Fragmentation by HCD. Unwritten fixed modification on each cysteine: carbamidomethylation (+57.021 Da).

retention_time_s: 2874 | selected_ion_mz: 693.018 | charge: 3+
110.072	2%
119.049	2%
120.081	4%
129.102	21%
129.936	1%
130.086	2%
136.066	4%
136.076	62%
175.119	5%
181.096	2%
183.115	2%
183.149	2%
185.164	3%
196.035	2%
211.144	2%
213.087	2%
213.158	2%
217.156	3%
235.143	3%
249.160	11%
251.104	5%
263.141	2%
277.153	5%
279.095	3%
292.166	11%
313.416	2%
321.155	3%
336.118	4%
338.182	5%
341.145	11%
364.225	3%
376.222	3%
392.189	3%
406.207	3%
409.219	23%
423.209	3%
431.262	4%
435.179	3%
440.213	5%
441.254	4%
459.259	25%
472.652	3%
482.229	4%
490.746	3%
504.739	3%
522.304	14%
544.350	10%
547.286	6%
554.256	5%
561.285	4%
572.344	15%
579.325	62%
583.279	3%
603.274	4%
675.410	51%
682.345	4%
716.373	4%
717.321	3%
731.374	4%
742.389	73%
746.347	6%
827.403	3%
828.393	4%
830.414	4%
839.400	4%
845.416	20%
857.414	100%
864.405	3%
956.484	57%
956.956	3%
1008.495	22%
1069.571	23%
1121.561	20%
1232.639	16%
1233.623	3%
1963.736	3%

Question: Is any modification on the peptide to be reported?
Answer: The answer is no.

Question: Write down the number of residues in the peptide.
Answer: A total of 17 residues.

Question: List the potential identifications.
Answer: YKNPDQVYLVDYGLAYR - confident

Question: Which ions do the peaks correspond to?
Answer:
  175.12 y(1)
  338.18 y(2)
  409.22 y(3)
  522.30 y(4)
  579.33 y(5)
  742.39 y(6)
  857.41 y(7)
  956.48 y(8)
  1069.57 y(9)
  1232.64 y(10)
  292.17 b(2)
  406.21 b(3)
  746.35 b(6)
  845.42 b(7)
  423.21 b(7)++
  504.74 b(8)++
  1121.56 b(9)
  561.29 b(9)++
  321.16 y(2)-NH3
  392.19 y(3)-NH3
  839.40 y(7)-H2O
  827.40 b(7)-H2O
  828.39 b(7)-NH3
  185.16 int LV-CO
  213.09 int PD
  213.16 int LV
  235.14 int VY-CO
  249.16 int YL-CO
  251.10 int DY-CO
  263.14 int VY
  277.15 int YL
  279.10 int DY
  336.12 int DYG
  341.15 int PDQ
  376.22 int VYL
  440.21 int PDQV
  603.27 int PDQVY
  136.08 Imm-Y